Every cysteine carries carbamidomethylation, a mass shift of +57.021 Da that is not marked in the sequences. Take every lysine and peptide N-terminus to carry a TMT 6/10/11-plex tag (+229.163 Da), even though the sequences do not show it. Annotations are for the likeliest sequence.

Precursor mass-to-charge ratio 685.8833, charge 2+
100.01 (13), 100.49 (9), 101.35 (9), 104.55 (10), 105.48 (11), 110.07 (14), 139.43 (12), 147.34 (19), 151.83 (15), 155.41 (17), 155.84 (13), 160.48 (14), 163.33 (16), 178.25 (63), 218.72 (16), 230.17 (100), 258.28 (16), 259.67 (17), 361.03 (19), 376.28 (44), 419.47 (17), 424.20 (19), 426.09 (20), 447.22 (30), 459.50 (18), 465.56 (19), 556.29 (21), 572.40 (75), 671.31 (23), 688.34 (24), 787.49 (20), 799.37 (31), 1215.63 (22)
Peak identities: 376.28: y1 +K, 572.40: y3 +PV, 787.49: y5 +SQ, 447.22: b2 +CG, 671.31: b4 +HS, 799.37: b5 +Q, 556.29: a3, 110.07: imm(H), 230.17: intact tag
Proposed peptide: CGHSQPVK, probability 0.98
Calculated monoisotopic mass: 1369.7542 Da | Precursor error: -1.6 ppm | Explained intensity: 46% | Backbone bonds with an ion: 5 of 7 | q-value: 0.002 | Organism: Homo sapiens | Measured neutral mass: 1369.752 Da | Order not shown by the fragments: C1-G2, P6-V7

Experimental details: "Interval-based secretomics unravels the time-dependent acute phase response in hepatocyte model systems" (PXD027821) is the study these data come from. organism=Homo sapiens. Cleavage enzyme: trypsin. Instrument used: Q Exactive.